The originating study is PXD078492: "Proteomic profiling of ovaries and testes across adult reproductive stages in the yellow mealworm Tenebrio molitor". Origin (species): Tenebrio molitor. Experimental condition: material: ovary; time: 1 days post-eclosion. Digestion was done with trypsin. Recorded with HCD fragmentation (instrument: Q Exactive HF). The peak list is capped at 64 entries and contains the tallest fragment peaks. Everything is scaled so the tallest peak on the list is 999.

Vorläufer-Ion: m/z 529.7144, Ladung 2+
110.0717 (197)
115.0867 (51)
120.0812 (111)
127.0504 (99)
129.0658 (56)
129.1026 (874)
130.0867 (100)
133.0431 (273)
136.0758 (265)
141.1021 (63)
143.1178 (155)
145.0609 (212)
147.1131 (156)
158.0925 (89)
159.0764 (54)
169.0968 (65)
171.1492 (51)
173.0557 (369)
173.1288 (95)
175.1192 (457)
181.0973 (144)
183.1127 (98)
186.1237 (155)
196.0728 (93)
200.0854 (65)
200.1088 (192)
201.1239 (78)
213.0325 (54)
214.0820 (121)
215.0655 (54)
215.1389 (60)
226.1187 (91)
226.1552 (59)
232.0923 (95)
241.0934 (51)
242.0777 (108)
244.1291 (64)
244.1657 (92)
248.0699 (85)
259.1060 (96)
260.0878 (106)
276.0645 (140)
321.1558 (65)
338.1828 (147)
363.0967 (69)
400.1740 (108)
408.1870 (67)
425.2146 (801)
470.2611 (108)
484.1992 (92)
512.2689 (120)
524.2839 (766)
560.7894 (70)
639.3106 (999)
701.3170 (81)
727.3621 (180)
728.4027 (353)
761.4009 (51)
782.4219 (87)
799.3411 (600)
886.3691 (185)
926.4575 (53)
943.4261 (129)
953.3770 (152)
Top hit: DGSC(cam)DVSYR, probability 99%
PTMs: carbamidomethylation on C4; Mass error: +0.7 ppm; Bonds covered: 7 of 8; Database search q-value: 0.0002; From protein: Calponin-homology (CH) domain-containing protein (GEV33_006062, A0A8J6HDC3); Organism: Tenebrio molitor; Neutral mass: 1057.414 Da
Fragment annotation: imm(C(cam)) = 133.0431, imm(Y) = 136.0758, a2 = 145.0609, y1-NH3 = 158.0925, b2 = 173.0557, y1 = 175.1192, a3 = 232.0923, b3-H2O = 242.0777, int. SC(cam) = 248.0699, b3 = 260.0878, int. C(cam)D = 276.0645, y2-NH3 = 321.1558, y2 = 338.1828, int. SC(cam)D = 363.0967, y6^2 = 400.1740, y3-NH3 = 408.1870, y3 = 425.2146, y4 = 524.2839, y5 = 639.3106, y6 = 799.3411, y7 = 886.3691